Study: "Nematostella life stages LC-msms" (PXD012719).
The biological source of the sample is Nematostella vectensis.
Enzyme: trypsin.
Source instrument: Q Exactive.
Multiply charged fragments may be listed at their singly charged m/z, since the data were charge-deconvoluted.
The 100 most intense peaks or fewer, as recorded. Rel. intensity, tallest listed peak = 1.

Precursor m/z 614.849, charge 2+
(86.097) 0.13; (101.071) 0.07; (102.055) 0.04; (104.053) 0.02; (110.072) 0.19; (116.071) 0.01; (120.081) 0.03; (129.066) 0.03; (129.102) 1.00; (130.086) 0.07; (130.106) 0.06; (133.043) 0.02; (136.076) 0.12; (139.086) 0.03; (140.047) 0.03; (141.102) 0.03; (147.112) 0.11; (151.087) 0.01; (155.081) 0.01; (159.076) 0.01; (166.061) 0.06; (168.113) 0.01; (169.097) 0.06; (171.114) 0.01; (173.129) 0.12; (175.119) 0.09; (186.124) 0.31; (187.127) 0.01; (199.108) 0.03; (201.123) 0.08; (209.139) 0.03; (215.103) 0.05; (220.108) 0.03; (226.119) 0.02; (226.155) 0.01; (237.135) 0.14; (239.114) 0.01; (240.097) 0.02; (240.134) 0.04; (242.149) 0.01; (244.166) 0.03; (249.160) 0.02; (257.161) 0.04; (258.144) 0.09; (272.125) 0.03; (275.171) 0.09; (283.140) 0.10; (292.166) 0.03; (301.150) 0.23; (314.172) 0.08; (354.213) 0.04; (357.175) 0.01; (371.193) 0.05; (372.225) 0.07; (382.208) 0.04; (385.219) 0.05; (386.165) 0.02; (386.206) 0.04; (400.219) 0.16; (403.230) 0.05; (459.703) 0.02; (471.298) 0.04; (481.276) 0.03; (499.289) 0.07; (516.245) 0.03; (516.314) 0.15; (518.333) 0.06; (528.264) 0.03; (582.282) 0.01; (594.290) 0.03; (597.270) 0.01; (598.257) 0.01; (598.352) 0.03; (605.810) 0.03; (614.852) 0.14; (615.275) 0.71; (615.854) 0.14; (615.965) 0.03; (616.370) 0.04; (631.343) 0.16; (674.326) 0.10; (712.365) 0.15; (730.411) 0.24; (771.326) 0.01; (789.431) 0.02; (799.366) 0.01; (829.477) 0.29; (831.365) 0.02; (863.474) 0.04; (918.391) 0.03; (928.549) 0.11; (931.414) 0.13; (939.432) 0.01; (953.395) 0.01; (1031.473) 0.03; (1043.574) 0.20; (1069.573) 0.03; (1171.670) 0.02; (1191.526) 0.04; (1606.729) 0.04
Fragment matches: y1-H2O 129.102 | b2 186.124 | y7 829.477 | y6 730.411 | b3 301.150 | y9 1043.574 | b4 400.219 | y5 631.343 | y4 516.314 | p^2 614.852 | immonium L/I 86.097 | y1 147.112 | y8 928.549 | b3-H2O 283.140 | y2 275.171 | y2-NH3 258.144 | DVV internal 314.172 | b5 499.289 | a4 372.225 | y1-NH3 130.086 | immonium Q 101.071 | y1-H2O isotope 130.106 | b2-NH3 169.097 | y3-H2O 385.219 | DV internal 215.103 | y3 403.230 | y2-H2O 257.161 | y3-NH3 386.206 | b4-H2O 382.208 | b6 598.352 | b5-H2O 481.276 | y10 1171.670 | DIQ internal 357.175 | IQ internal 242.149 | b2-H2O 168.113 | b2 isotope 187.127
Peptide candidates:
1) GKDVVVDIQQK	high
Mods: none
Theoretical neutral mass: 1227.6823 Da
Explained intensity: 57%
Bond coverage: 10 of 10
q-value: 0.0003
Protein's organism: Nematostella vectensis
Order taken from the database: none